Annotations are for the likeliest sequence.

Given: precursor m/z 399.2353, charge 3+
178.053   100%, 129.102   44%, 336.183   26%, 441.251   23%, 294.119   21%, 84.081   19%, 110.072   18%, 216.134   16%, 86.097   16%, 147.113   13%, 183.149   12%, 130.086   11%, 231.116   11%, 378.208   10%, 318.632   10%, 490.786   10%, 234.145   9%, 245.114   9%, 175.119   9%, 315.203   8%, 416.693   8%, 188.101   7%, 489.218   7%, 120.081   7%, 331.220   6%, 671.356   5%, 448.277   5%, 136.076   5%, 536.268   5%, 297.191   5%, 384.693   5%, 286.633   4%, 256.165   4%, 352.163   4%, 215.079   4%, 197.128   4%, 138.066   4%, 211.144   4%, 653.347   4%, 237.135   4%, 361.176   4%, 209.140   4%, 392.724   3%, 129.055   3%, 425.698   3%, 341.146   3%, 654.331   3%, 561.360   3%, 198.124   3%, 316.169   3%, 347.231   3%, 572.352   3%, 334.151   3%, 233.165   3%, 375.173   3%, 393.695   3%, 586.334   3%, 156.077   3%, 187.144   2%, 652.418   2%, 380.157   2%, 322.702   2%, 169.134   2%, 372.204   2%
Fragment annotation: Imm-K-NH3 (84.081), Imm-L/I (86.097), y1 (175.119), b2-H2O (198.124), b2 (216.134), b3-H2O (297.191), b3 (315.203), y2 (331.220), y6++ (336.183), PAGD internal (341.146), y7++ (392.724), y8++ (441.251), y9++ (490.786), y6-H2O (653.347), y6-NH3 (654.331), y6 (671.356)
Top hit: SKVPIPAGDRR, confident
Formula: C51H90N18O15
Calculated monoisotopic mass: 1194.6833 Da
Error: +0.6 ppm
Bonds covered: 6 of 10
From protein: Large ribosomal subunit protein uL29m (Esi_0227_0053, D7FS51)
Position in protein: 147-157
Order not fixed by the main ion series: S1-K2, P6-D9
Apparently also in the isolation window: HVDHM[Oxidation]ITLSK, charge 3, m/z 399.54; its peaks: y1 (147.113), y2 (234.145), b2 (237.135), y3 (347.231), b3 (352.163), y4 (448.277), b4 (489.218), y5 (561.360)

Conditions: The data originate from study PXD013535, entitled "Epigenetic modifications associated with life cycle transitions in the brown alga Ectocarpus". Species sampled: Ectocarpus siliculosus. Conditions of this sample: strain: Ec32; material: histones from isolated nuclei; extract: acid-extracted histones, SDS-PAGE gel band, protease digest. For digestion, trypsin was used. Recorded with HCD fragmentation (instrument: Q Exactive HF-X).